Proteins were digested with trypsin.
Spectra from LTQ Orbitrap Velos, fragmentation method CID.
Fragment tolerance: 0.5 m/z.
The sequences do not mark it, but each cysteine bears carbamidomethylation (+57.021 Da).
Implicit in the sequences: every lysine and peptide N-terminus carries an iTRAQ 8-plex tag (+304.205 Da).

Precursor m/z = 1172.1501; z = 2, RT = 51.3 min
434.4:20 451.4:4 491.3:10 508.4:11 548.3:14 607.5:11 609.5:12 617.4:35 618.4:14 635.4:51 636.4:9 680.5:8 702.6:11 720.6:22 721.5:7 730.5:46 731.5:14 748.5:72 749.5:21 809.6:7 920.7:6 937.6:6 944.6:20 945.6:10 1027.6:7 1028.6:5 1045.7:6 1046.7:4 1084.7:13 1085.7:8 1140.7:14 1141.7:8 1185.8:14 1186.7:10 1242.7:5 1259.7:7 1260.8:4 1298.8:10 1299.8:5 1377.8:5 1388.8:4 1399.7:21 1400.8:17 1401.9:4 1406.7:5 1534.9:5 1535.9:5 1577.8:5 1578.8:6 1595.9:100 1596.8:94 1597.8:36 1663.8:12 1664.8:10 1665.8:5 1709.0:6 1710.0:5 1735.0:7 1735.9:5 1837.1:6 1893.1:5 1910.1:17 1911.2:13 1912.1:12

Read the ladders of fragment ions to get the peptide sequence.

Given a precursor m/z of 1172.1501 and a charge of 2+, the neutral mass equals 2342.286 Da.

We read the y series from the C-terminus, starting from water plus a proton (19.018):
y1 451.4: +432.4 = K(+304.21)
y2 508.4: +57.0 = G
y3 609.5: +101.1 = T
y4 680.5: +71.0 = A
y5 809.6: +129.1 = E
y6 937.6: +128.0 = Q
y7 1084.7: +147.1 = F
y8 1185.8: +101.1 = T
y9 1298.8: +113.0 = L/I
y10 1399.7: +100.9 = T
y12 1595.9: +196.2 = a gap that could be P + V
y13 1709.0: +113.1 = L/I
y ion 1910.1: +201.1 = a gap that could be N + S
Taking the last y ion from MH+ leaves 433.2 = E with the terminal +304.21

b ions: N-terminus first, starting mass one proton (1.007):
b1 434.4: +433.4 = E with the terminal +304.21
b2 491.3: +56.9 = G
b3 548.3: +57.0 = G
b4 635.4: +87.1 = S
b5 748.5: +113.1 = L/I
b7 944.6: +196.1 = a gap that could be P + V
b8 1045.7: +101.1 = T
b10 1259.7: +214.0 = a gap that could be D + V, or L/I + T
b11 1406.7: +147.0 = F
b12 1534.9: +128.2 = Q
b13 1663.8: +128.9 = E
b14 1735.0: +71.2 = A
From the end of the b ladder to the whole peptide (MH+, less water): 590.3 = residues not identified by this step

These steps get as far as EGGSL<196.1>TLTFQEATGK, leaving the gaps open. Read L as L or I.

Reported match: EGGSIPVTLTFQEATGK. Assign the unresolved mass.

PV accounts for the 196.1 gap (calc. 196.121).
The peptide's calculated mass is 2342.294 Da.

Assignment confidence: 0.99
Interpreted peaks:
- 1595.9: y12+
- 1596.8: y12+ 13C
- 748.5: b5+
- 635.4: b4+
- 730.5: b5-H2O+
- 617.4: b4-H2O+
- 720.6: a5+
- 749.5: b5+ 13C
- 1399.7: y10+
- 434.4: b1+
- 944.6: b7+
- 1400.8: y10+ 13C
- 1910.1: y16+
- 548.3: b3+
- 1140.7: b9-H2O+
- 731.5: b5-H2O+ 13C
- 618.4: b4-H2O+ 13C
- 1185.8: y8+
- 1084.7: y7+
- 1911.2: y16+ 13C
- 609.5: y3+
- 1663.8: b13+
- 607.5: a4+
- 508.4: y2+
- 1298.8: y9+
- 945.6: b7+ 13C
- 491.3: b2+
- 1664.8: b13+ 13C
- 1186.7: y8+ 13C
- 636.4: b4+ 13C
- 680.5: y4+
- 1141.7: b9-H2O+ 13C
- 1085.7: y7+ 13C
- 1735.0: b14+
- 1259.7: b10+
- 1027.6: b8-H2O+
- 809.6: y5+
- 937.6: y6+
- 920.7: y6-NH3+
- 1045.7: b8+
- 1709.0: y13+
- 1242.7: b10-NH3+
- 1299.8: y9+ 13C
- 1535.9: b12+ 13C
- 1577.8: y12-H2O+
- 1735.9: b14+ 13C
- 1710.0: y13+ 13C
- 1028.6: b8-H2O+ 13C
- 1534.9: b12+
- 1406.7: b11+
- 1046.7: b8+ 13C
- 1260.8: b10+ 13C
- 1388.8: b11-H2O+
- 451.4: y1+